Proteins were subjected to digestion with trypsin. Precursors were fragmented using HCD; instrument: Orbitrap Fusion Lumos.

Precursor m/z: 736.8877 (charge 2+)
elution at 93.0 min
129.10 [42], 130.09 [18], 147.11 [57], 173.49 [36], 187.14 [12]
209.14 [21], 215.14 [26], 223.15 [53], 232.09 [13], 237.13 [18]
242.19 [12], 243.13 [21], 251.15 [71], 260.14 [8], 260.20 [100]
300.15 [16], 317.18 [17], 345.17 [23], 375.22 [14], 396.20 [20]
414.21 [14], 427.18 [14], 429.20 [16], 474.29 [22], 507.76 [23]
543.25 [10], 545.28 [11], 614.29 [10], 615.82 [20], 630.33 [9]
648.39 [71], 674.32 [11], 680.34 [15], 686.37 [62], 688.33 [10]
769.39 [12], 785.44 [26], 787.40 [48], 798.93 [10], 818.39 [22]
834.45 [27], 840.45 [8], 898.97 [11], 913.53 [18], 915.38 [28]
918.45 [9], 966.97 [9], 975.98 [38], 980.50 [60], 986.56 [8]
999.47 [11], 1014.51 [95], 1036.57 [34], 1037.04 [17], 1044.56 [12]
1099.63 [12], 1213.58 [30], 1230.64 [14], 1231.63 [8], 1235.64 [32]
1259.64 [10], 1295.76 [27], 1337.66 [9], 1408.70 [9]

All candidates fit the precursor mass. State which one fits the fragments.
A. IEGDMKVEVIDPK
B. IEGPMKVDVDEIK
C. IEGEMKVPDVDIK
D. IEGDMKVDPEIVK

C
Count of matched b and y ions: 7 for A, 8 for B, 18 for C and 8 for D.

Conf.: very strong
Fragment annotation: y1 at 147.11; y2 at 260.20; y3 at 375.22; y4 at 474.29; y6 at 686.37; y7 at 785.44; y8 at 913.53; y9 at 1044.56; y11 at 1230.64; y11++ at 615.82; y12++ at 680.34; b2 at 243.13; b3 at 300.15; b4 at 429.20; b6 at 688.33; b7 at 787.40; b9 at 999.47; b11 at 1213.58; y1-H2O at 129.10; y1-NH3 at 130.09; y2-H2O at 242.19; b7-H2O at 769.39; a2 at 215.14; internal PDVD at 427.18